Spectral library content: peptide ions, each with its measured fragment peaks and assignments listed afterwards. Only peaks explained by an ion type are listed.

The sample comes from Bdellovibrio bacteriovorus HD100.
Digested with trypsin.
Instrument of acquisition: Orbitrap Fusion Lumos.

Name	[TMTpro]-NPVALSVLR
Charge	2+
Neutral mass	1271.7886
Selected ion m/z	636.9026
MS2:
m/z 271.176, Int. 10 y2-NH3
m/z 305.214, Int. 20 whole tag
m/z 391.262, Int. 13 a1
m/z 419.257, Int. 90 b1
m/z 587.384, Int. 11 y5
m/z 615.381, Int. 21 b3
m/z 627.894, Int. 14 precursor-H2O++
m/z 628.389, Int. 20 precursor-NH3++
m/z 658.423, Int. 18 y6
m/z 686.415, Int. 38 b4
m/z 799.500, Int. 15 b5
m/z 854.544, Int. 100 y8
m/z 868.518, Int. 21 b6-H2O
m/z 886.529, Int. 18 b6
m/z 967.590, Int. 11 b7-H2O
How sure: 99%

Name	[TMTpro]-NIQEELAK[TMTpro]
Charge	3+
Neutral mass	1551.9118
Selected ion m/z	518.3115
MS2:
m/z 241.081, Int. 20 internal-EE-H2O
m/z 258.108, Int. 6 internal-QE
m/z 259.092, Int. 8 internal-EE
m/z 305.214, Int. 6 whole tag
m/z 391.261, Int. 3 a1
m/z 419.257, Int. 91 b1
m/z 451.319, Int. 67 y1
m/z 504.345, Int. 15 a2
m/z 522.356, Int. 100 y2
m/z 532.340, Int. 62 b2
m/z 632.403, Int. 4 a3
m/z 635.440, Int. 29 y3
m/z 660.399, Int. 44 b3
m/z 746.475, Int. 3 y4-H2O
m/z 761.449, Int. 4 a4
m/z 764.481, Int. 7 y4
m/z 772.415, Int. 4 b4-NH3
m/z 789.441, Int. 31 b4
m/z 890.489, Int. 6 a5
m/z 893.524, Int. 6 y5
m/z 901.458, Int. 4 b5-NH3
m/z 918.483, Int. 41 b5
How sure: 99%

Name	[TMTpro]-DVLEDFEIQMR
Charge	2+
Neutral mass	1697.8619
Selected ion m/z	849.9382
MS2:
m/z 289.132, Int. 8 y2-NH3
m/z 305.214, Int. 8 whole tag
m/z 306.158, Int. 7 y2
m/z 417.192, Int. 8 y3-NH3
m/z 420.241, Int. 48 b1
m/z 434.217, Int. 11 y3
m/z 519.308, Int. 20 b2
m/z 547.302, Int. 32 y4
m/z 632.394, Int. 15 b3
m/z 761.436, Int. 14 b4
m/z 823.412, Int. 100 y6
m/z 876.462, Int. 60 b5
m/z 938.437, Int. 22 y7
m/z 1023.531, Int. 8 b6
m/z 1067.482, Int. 13 y8
m/z 1124.582, Int. 8 a7
m/z 1152.574, Int. 41 b7
m/z 1180.562, Int. 24 y9
m/z 1265.657, Int. 7 b8
m/z 1279.633, Int. 57 y10
How sure: 99%

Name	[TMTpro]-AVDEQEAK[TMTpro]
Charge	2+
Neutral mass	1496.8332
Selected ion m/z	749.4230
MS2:
m/z 305.213, Int. 30 whole tag
m/z 348.256, Int. 23 a1
m/z 376.251, Int. 89 b1
m/z 447.323, Int. 8 a2
m/z 451.320, Int. 61 y1
m/z 475.320, Int. 46 b2
m/z 522.356, Int. 75 y2
m/z 590.346, Int. 100 b3
m/z 651.400, Int. 42 y3
m/z 719.389, Int. 55 b4
m/z 740.418, Int. 21 precursor-H2O++
m/z 762.427, Int. 13 y4-NH3
m/z 779.457, Int. 36 y4
m/z 819.458, Int. 10 a5
m/z 847.445, Int. 45 b5
m/z 908.497, Int. 64 y5
m/z 948.496, Int. 10 a6
m/z 976.490, Int. 74 b6
m/z 1023.524, Int. 47 y6
m/z 1047.523, Int. 49 b7
m/z 1104.580, Int. 7 y7-H2O
m/z 1122.595, Int. 28 y7
How sure: 99%

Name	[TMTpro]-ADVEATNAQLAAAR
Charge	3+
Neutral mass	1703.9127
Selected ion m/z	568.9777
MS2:
m/z 158.092, Int. 6 y1-NH3
m/z 175.119, Int. 17 y1
m/z 216.097, Int. 6 internal-TN
m/z 246.155, Int. 6 y2
m/z 287.135, Int. 11 internal-ATN
m/z 317.192, Int. 13 y3
m/z 376.251, Int. 7 b1
m/z 388.230, Int. 53 y4
m/z 491.278, Int. 88 b2
m/z 501.313, Int. 54 y5
m/z 590.345, Int. 85 b3
m/z 612.345, Int. 12 y6-NH3
m/z 629.372, Int. 45 y6
m/z 691.391, Int. 8 a4
m/z 700.408, Int. 43 y7
m/z 719.388, Int. 100 b4
m/z 790.425, Int. 42 b5
m/z 797.426, Int. 8 y8-NH3
m/z 814.451, Int. 36 y8
m/z 873.462, Int. 11 b6-H2O
m/z 891.474, Int. 9 b6
m/z 898.472, Int. 9 y9-NH3
m/z 915.499, Int. 19 y9
m/z 986.537, Int. 9 y10
How sure: 99%

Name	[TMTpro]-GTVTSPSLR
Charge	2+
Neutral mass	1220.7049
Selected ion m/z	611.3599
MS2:
m/z 271.177, Int. 22 y2-NH3
m/z 305.215, Int. 21 whole tag
m/z 362.235, Int. 22 b1
m/z 455.261, Int. 82 y4-NH3
m/z 463.283, Int. 42 b2
m/z 472.288, Int. 53 y4
m/z 559.320, Int. 32 y5
m/z 562.351, Int. 52 b3
m/z 602.354, Int. 42 precursor-H2O++
m/z 660.365, Int. 25 y6
m/z 663.399, Int. 64 b4
m/z 732.421, Int. 48 b5-H2O
m/z 750.431, Int. 100 b5
m/z 759.436, Int. 21 y7
m/z 916.504, Int. 23 b7-H2O
m/z 934.514, Int. 56 b7
How sure: 99%